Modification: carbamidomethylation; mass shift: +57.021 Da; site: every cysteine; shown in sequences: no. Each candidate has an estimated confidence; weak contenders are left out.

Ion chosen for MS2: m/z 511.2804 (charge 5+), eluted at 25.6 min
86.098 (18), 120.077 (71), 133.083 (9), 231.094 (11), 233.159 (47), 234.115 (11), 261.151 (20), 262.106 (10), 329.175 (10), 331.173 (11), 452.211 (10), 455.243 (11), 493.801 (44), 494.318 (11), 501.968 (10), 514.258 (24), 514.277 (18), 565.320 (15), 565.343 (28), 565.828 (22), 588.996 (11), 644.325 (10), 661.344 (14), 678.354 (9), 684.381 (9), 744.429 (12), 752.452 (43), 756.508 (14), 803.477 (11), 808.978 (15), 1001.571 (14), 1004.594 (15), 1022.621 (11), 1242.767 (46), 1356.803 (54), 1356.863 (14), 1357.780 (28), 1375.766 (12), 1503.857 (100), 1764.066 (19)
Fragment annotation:
y7	803.477
y10^2	565.343
y11	1242.767
y12	1356.803
y13	1503.857
y13^2	752.452
y13^3	501.968
y14^2	808.978
y15	1764.066
b3	329.175
b5	514.258
b6	661.344
b6-NH3	644.325
imm. L/I	86.098
Call: INTANFQFLFNLGLRMNLARAK
Match confidence: strong
Formula: C116H186N34O29S
Matched intensity: 46%
Bond coverage: 10 of 21

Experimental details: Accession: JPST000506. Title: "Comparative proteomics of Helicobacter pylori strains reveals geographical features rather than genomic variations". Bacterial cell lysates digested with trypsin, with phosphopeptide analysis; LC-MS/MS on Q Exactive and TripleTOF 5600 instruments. Conditions of this sample: organism: Helicobacter pylori. Proteolytic enzyme: trypsin.